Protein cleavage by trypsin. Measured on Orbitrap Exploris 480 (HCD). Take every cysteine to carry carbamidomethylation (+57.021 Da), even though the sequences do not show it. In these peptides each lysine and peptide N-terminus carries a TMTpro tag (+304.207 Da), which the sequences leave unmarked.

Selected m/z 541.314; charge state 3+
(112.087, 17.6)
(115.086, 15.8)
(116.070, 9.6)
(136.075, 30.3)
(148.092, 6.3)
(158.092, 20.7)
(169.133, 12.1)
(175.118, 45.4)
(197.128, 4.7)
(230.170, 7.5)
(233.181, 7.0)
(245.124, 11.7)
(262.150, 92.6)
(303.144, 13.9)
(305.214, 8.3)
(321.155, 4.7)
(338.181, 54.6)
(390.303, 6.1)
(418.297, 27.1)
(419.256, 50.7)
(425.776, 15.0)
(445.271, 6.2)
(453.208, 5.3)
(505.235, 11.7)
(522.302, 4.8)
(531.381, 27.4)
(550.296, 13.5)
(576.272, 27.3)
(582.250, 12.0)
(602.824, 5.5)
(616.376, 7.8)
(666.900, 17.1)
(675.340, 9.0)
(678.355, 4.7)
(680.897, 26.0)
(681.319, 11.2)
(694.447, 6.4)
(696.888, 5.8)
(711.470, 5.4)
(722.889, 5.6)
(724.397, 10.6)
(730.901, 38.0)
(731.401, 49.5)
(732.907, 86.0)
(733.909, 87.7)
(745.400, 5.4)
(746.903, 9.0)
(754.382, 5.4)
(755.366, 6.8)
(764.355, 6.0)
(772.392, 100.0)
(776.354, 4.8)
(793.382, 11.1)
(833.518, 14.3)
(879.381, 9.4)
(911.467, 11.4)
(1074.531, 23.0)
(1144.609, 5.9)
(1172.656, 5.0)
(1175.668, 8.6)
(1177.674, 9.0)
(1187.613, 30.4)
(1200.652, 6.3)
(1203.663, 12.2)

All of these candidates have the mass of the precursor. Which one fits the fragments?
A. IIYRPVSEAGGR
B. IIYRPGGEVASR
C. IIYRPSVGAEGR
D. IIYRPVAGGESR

D (IIYRPVAGGESR). A count of matched b and y ions gives 11 for A, 11 for B, 10 for C and 13 for D.

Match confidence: secure
Peaks accounted for: imm(R-NH3) at 112.087, imm(Y) at 136.075, y1-NH3+ at 158.092, internal PV-CO at 169.133, y1+ at 175.118, internal PV at 197.128, y2-NH3+ at 245.124, y2+ at 262.150, intact tag at 305.214, a1+ at 390.303, b1+ at 418.297, b4++ at 425.776, y5+ at 505.235, b2+ at 531.381, y6+ at 576.272, y11++ at 602.824, b9++ at 616.376, y7+ at 675.340, b10++ at 680.897, b3+ at 694.447, y8-H2O+ at 754.382, y8-NH3+ at 755.366, y8+ at 772.392, b4-NH3+ at 833.518, y9-NH3+ at 911.467, y10-NH3+ at 1074.531, y11-NH3+ at 1187.613